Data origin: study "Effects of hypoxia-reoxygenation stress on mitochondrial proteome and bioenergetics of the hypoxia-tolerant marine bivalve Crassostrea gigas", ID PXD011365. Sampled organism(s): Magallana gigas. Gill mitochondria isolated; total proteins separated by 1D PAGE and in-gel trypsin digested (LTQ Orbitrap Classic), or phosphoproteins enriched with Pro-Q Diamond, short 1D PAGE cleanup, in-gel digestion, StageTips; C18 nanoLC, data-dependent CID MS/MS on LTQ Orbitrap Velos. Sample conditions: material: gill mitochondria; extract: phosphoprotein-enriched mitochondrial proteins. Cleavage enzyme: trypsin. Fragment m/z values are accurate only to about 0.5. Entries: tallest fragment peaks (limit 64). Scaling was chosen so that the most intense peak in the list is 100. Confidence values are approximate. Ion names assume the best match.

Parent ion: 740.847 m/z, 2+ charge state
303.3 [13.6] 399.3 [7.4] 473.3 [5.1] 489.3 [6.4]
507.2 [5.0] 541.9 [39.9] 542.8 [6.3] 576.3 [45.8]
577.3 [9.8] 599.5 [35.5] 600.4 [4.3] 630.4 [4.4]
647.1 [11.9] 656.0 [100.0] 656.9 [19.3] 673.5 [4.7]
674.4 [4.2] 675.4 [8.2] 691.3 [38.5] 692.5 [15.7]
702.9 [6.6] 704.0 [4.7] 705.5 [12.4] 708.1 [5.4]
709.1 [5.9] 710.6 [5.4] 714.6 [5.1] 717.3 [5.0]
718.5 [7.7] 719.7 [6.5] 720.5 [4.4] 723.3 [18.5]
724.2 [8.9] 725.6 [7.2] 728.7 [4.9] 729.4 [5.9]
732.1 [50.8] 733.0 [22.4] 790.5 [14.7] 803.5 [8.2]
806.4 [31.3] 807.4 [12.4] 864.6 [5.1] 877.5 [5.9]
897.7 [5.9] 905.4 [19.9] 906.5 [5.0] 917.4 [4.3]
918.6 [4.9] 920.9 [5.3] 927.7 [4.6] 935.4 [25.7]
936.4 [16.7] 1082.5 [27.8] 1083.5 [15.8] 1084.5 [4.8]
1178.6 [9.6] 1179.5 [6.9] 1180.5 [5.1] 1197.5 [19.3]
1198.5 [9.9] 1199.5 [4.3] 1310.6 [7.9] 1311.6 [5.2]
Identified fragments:
303.3 y2
399.3 b4
489.3 y4
541.9 y9^2
576.3 y5
577.3 y5 M+1
599.5 y10^2
656.0 y11^2
675.4 b6
691.3 y6
705.5 y12^2
732.1 parent-H2O^2
790.5 b7
806.4 y7
807.4 y7 M+1
905.4 b8
906.5 b8 M+1
917.4 y8-H2O
935.4 y8
936.4 y8 M+1
1082.5 y9
1083.5 y9 M+1
1178.6 b11
1197.5 y10
1198.5 y10 M+1
1310.6 y11
1311.6 y11 M+1
Candidate sequences:
1. AVLDFEDDSGEKR - 99%
Modifications: none; Molecular formula: C62H97N17O25; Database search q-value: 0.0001; Protein's organism: Magallana gigas; Residues the ladder does not order: G10-E11, K12-R13